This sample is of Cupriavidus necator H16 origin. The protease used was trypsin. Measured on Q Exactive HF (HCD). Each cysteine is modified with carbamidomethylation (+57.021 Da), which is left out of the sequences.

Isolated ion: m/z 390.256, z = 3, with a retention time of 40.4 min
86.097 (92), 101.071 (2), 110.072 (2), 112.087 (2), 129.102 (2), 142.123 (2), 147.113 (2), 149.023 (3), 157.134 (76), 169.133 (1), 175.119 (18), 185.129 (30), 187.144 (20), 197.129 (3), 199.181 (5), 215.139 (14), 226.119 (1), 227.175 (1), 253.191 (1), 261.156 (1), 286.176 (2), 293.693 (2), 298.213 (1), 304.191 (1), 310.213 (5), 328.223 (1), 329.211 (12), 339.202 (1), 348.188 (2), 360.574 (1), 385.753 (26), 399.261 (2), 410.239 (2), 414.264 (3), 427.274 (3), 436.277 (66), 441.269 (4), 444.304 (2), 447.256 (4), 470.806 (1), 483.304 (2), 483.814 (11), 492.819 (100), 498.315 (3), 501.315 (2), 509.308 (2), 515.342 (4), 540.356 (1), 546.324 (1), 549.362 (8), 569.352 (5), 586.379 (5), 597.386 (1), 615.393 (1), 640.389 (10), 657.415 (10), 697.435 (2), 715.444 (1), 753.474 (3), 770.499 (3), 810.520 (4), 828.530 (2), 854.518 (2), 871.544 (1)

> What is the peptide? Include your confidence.
ALLTIAAAIRR, confident

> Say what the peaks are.
492.819: y9^2+, 86.097: imm(L/I), 157.134: a2, 436.277: y8^2+, 185.129: b2, 385.753: y7^2+, 187.144: internal LT-CO, 175.119: y1, 215.139: internal LT, 329.211: y6^2+, 483.814: y9-H2O^2+, 657.415: y6, 640.389: y6-NH3, 549.362: y10^2+, 310.213: internal LLT-H2O, 586.379: y5, 569.352: y5-NH3, 199.181: internal LL-CO, 515.342: y4, 197.129: internal LT-H2O, 753.474: y7-NH3, 498.315: y4-NH3, 770.499: y7, 427.274: y3-NH3, 112.087: imm(R-NH3), 293.693: y5^2+, 286.176: internal TIA, 444.304: y3, 854.518: y8-NH3, 399.261: b4, 540.356: y10-H2O^2+, 328.223: internal LLT, 298.213: b3, 227.175: internal LL, 871.544: y8
Looks chimeric with: APQIVLVVSNK/3 at m/z 389.91, with 147.113: y1, 261.156: y2, 348.188: y3, 410.239: b4, 447.256: y4, 509.308: b5, 546.324: y5